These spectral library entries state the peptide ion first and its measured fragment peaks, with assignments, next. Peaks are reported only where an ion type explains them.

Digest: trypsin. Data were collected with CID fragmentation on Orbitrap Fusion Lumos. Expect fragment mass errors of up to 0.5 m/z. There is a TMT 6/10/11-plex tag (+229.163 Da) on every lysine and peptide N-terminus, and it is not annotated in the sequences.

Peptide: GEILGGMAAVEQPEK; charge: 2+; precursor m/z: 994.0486
376.21: 21% "y1",
388.30: 12% "a2",
416.40: 27% "b2",
529.34: 38% "b3",
602.40: 98% "y3",
642.46: 36% "b4",
699.51: 16% "b5",
712.51: 12% "y4-H2O",
730.31: 23% "y4 or y12^2",
756.36: 30% "b6",
859.55: 54% "y5",
887.48: 45% "b7",
958.66: 87% "y6 or b8",
985.29: 28% "precursor-H2O^2",
1029.66: 71% "y7",
1128.80: 69% "b10",
1257.63: 55% "b11",
1288.72: 12% "y10",
1345.99: 45% "y11",
1357.96: 11% "a12",
1368.72: 9% "b12-NH3",
1385.91: 100% "b12",
1458.82: 22% "y12",
1612.03: 26% "b14"
Probability: 99%